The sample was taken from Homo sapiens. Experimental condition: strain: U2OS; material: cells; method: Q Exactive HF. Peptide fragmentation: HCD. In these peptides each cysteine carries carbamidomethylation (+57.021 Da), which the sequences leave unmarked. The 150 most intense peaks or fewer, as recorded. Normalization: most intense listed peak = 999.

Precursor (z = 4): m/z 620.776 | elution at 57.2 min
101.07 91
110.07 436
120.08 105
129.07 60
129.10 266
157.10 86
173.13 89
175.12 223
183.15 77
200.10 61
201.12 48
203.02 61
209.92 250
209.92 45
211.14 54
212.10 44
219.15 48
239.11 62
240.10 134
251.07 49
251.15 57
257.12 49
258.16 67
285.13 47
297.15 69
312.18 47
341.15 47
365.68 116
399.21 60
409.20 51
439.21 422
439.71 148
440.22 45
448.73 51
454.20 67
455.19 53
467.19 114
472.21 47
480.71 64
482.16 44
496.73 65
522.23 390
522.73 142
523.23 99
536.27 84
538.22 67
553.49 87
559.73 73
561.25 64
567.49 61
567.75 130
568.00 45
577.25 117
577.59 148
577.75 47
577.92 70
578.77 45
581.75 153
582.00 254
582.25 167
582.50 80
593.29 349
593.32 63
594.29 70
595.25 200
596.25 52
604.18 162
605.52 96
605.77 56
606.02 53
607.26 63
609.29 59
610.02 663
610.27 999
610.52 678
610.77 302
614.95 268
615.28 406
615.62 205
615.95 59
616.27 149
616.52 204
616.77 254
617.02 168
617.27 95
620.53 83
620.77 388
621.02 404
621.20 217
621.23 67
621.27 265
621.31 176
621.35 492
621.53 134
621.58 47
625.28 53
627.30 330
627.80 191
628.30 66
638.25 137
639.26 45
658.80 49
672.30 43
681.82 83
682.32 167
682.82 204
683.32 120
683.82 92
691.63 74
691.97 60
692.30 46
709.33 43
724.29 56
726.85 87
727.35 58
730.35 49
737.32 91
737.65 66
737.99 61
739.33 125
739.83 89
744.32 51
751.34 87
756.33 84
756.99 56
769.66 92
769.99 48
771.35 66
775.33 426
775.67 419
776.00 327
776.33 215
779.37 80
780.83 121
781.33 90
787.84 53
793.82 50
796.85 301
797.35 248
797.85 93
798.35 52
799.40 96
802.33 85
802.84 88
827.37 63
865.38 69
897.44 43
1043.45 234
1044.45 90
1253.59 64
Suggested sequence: (carb)-LGGHDDLHDDLQEDFHGHSHR
ID confidence: 0.99
Formula: C103H146N36O37 | Theoretical neutral mass: 2479.0650 Da | Source protein: Zinc transporter SLC39A7 (SLC39A7, Q92504) | Species: Homo sapiens | Measured neutral mass: 2479.075 Da | Order taken from the database: none
Assignments: 101.07 (imm. Q); 110.07 (imm. H); 120.08 (imm. F); 129.10 (a1); 157.10 (b1); 175.12 (y1); 297.15 (y5++); 312.18 (y2); 365.68 (y6++); 399.21 (y3); 439.21 (y7++); 439.71 (y7++ isotope); 440.22 (y7++ 2nd isotope); 496.73 (y8++); 536.27 (y4); 559.73 (b10++); 561.25 (y9++); 567.49 (y19++++); 567.75 (y19++++ isotope); 568.00 (y19++++ 2nd isotope); 577.25 (y14+++); 577.59 (y14+++ isotope); 577.92 (y14+++ 2nd isotope); 581.75 (y20++++); 582.00 (y20++++ isotope); 582.25 (y20++++ 2nd isotope); 582.50 (y20++++ 3rd isotope); 593.29 (y5); 594.29 (y5 isotope); 607.26 (b11-H2O++); 614.95 (y15+++); 615.28 (y15+++ isotope); 615.62 (y15+++ 2nd isotope); 615.95 (y15+++ 3rd isotope); 616.27 (b11++); 616.52 (parent-NH3++++); 616.77 (y10-NH3++); 617.27 (y10-NH3++ isotope); 620.77 (parent++++); 621.02 (parent++++ isotope); 621.27 (parent++++ 2nd isotope); 621.53 (parent++++ 3rd isotope); 625.28 (y10++); 638.25 (b6); 639.26 (b6 isotope); 681.82 (y11++); 691.63 (y17+++); 691.97 (y17+++ isotope); 692.30 (y17+++ 2nd isotope); 730.35 (y6); 737.32 (y18+++); 737.65 (y18+++ isotope); 737.99 (y18+++ 2nd isotope); 739.33 (y12++); 739.83 (y12++ isotope); 751.34 (b7); 756.33 (y19+++); 775.33 (y20+++); 775.67 (y20+++ isotope); 776.00 (y20+++ 2nd isotope); 776.33 (y20+++ 3rd isotope); 787.84 (y13-H2O++); 793.82 (b14-NH3++); 796.85 (y13++); 797.35 (y13++ isotope); 797.85 (y13++ 2nd isotope); 798.35 (y13++ 3rd isotope); 802.33 (b14++); 802.84 (b14++ isotope); 827.37 (parent+++); 865.38 (y14++)